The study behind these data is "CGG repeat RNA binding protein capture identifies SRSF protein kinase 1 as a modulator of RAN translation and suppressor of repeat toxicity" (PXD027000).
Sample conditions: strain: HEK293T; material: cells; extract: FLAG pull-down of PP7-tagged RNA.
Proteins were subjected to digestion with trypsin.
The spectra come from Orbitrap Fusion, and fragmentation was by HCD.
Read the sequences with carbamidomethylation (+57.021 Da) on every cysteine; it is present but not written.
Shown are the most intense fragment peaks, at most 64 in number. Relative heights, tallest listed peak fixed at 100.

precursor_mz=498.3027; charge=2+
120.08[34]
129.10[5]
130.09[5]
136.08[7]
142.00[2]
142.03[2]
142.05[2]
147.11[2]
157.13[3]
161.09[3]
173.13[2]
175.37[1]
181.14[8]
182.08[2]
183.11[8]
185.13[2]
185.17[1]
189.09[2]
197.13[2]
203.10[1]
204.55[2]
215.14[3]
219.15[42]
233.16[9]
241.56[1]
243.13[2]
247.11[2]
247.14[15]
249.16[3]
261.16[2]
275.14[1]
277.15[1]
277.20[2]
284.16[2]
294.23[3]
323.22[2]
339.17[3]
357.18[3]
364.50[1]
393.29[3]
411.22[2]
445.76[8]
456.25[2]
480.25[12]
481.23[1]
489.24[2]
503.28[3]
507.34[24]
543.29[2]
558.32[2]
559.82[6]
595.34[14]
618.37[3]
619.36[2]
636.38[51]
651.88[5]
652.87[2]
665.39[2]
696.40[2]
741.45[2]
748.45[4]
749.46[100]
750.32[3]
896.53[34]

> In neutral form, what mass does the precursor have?
994.591 Da, from (m/z − 1.00728) × 2.

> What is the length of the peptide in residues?
Peptide length = 8 residues.

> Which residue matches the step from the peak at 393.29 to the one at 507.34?
Gap 114.05: asparagine (N), residue mass 114.04.

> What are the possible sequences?
  VFLENVIR[Label:13C(6)] (99%)

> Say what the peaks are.
181.14  y1
294.23  y2
393.29  y3
507.34  y4
636.38  y5
749.46  y6
896.53  y7
247.14  b2
277.20  y2-17
618.37  y5-18
219.15  a2
215.14  internal LE-28
233.16  internal FL-28
243.13  internal LE
261.16  internal FL
339.17  internal LEN-18
357.18  internal LEN
456.25  internal LENV
120.08  imm F

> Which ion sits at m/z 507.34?
Ion y4 is the peak at m/z 507.34: the last 4 residues (NVIR), charge 1+.